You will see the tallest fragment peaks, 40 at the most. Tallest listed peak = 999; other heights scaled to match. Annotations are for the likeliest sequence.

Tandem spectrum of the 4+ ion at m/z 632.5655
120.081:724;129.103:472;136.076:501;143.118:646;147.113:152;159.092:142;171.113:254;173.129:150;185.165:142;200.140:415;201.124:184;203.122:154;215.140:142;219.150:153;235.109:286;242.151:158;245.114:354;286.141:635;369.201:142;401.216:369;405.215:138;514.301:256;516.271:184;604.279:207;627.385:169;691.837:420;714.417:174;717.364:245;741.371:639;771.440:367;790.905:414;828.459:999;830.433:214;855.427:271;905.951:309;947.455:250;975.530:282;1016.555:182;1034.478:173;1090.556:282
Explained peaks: y3 = 369.20 | y4 = 516.27 | y11^2+ = 691.84 | y12^2+ = 741.37 | y13^2+ = 790.91 | y14^2+ = 855.43 | y15^2+ = 905.95 | b2 = 200.14 | b6 = 604.28 | b7 = 717.36 | b9 = 947.46 | immonium F = 120.08 | immonium Y = 136.08
Top candidate: KAMESGITEVVFDRN(deam)GYLFHGR
Match confidence: fair, 80%

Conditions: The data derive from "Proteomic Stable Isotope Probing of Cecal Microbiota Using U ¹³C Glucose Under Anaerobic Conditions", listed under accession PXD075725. Experimental condition: organism: mouse cecal microbiota; treatment: 100% U-13C glucose labelling; medium: deoxygenated M9 medium with 0.3 g/L sodium thioglycolate; setting: anaerobic incubation. The protease used was trypsin. The spectra come from Orbitrap Fusion Lumos, and fragmentation was by HCD.